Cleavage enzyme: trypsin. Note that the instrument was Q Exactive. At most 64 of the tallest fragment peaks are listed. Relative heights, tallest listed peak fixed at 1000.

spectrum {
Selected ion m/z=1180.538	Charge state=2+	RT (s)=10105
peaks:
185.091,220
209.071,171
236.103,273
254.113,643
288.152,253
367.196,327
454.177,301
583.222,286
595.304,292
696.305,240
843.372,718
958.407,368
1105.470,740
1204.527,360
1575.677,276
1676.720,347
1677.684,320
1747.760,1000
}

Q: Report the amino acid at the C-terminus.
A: Lysine, written K.

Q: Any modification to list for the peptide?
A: Yes, the peptide is modified: methylthio (MMTS) blocking on C19.

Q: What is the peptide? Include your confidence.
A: DLPSSIATNQEVFDFLESC[+45.9877]AK (near certain, 99%)

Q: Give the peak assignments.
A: 185.091 [internal PS], 288.152 [internal SSI], 454.177 [y4], 583.222 [y5], 595.304 [b6-H2O], 696.305 [y6], 843.372 [y7], 958.407 [y8], 1105.470 [y9], 1204.527 [y10], 1575.677 [y13], 1676.720 [y14], 1747.760 [y15]

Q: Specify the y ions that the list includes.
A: y4, y5, y6, y7, y8, y9, y10, y13, y14 and y15.

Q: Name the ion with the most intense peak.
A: The peak at m/z 1747.760 is y15: the last 15 residues (ATNQEVFDFLESCAK), charge 1+.

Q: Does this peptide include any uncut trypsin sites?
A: Missed cleavages: none.